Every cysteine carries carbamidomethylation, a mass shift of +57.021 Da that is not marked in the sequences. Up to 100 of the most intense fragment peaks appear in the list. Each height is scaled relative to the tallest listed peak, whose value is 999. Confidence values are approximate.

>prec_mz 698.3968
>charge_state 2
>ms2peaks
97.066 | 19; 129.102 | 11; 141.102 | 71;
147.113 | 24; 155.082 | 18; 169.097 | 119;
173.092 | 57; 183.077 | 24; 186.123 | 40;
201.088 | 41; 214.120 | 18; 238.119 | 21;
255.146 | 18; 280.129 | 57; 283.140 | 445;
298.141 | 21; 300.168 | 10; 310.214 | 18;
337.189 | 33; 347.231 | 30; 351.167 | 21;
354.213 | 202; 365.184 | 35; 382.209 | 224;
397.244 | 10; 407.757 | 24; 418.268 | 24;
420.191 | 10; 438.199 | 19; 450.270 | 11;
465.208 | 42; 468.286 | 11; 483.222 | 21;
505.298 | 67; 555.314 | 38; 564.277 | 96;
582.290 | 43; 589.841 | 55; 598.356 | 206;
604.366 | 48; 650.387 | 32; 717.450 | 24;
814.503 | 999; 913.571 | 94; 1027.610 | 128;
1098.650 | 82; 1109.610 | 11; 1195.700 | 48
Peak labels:
129.102 y1-H2O
141.102 int(AP-CO)
147.113 y1
169.097 int(AP)
173.092 a2
183.077 b2-H2O
186.123 int(NV-CO)
201.088 b2
214.120 int(NV)
280.129 b3-H2O
283.140 int(PAN)
298.141 b3
310.214 int(VPL)
347.231 y3
351.167 b4-H2O
382.209 int(PANV)
397.244 int(PLVS)
407.757 y8++
418.268 y4
465.208 b5-H2O
483.222 b5
505.298 y5
555.314 int(PLVSAS)
564.277 b6-H2O
582.290 b6
589.841 y12-NH3++
598.356 y12++
604.366 y6
717.450 y7
814.503 y8
913.571 y9
1027.610 y10
1098.650 y11
1195.700 y12
Suggested sequence: EAPANVPLVSASIK, very strong
Modifications: none
Formula: C62H106N16O20
Calculated mass: 1394.7769 Da
Precursor mass error: +1.5 ppm
Backbone bonds with an ion: 11 of 13
Order taken from the database: E1-A2, S12-I13

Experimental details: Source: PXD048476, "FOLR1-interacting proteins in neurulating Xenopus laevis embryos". Material from Xenopus laevis was analysed. Enzyme used for proteolysis: trypsin. The peptides were measured on Q Exactive.